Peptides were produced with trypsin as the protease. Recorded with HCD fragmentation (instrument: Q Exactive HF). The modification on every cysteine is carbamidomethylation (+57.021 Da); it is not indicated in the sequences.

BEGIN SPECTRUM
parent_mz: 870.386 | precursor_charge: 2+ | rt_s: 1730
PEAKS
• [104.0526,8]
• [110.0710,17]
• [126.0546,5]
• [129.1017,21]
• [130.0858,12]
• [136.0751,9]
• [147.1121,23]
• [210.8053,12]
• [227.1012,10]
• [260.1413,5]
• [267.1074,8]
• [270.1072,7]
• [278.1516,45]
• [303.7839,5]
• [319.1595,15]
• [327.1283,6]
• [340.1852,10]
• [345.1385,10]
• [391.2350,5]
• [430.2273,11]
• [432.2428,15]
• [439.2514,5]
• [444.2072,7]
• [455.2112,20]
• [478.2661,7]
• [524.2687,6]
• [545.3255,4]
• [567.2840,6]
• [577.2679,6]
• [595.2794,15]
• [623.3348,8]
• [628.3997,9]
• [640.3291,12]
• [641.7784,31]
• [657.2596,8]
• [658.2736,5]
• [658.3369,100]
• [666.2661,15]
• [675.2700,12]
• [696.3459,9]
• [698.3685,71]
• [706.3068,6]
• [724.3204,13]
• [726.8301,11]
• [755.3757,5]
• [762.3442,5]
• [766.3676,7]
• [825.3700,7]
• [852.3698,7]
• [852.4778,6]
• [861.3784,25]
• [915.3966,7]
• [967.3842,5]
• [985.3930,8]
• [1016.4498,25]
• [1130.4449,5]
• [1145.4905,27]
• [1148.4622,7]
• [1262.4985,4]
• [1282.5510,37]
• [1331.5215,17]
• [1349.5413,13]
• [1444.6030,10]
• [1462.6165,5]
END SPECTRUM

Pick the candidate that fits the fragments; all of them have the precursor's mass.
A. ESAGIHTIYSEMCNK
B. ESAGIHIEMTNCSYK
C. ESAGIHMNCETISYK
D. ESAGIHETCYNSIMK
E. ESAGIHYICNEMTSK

Answer: D
Matched b and y ions: 8 for A, 8 for B, 8 for C, 22 for D and 8 for E.

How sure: firm, 99%
Labelled peaks:
147.1121,y1
278.1516,y2
391.2350,y3
478.2661,y4
755.3757,y6
915.3966,y7
1016.4498,y8
1145.4905,y9
1282.5510,y10
641.7784,y10^2
726.8301,y12^2
762.3442,y13^2
345.1385,b4
595.2794,b6
724.3204,b7
825.3700,b8
985.3930,b9
1148.4622,b10
1262.4985,b11
1349.5413,b12
675.2700,b12^2
1462.6165,b13
129.1017,y1-18
130.0858,y1-17
260.1413,y2-18
270.1072,b3-18
327.1283,b4-18
577.2679,b6-18
706.3068,b7-18
967.3842,b9-18
1130.4449,b10-18
1331.5215,b12-18
666.2661,b12-18^2
1444.6030,b13-18
567.2840,a6
861.3784,precursor-18^2
267.1074,int HE
104.0526,Imm-M
110.0710,Imm-H
136.0751,Imm-Y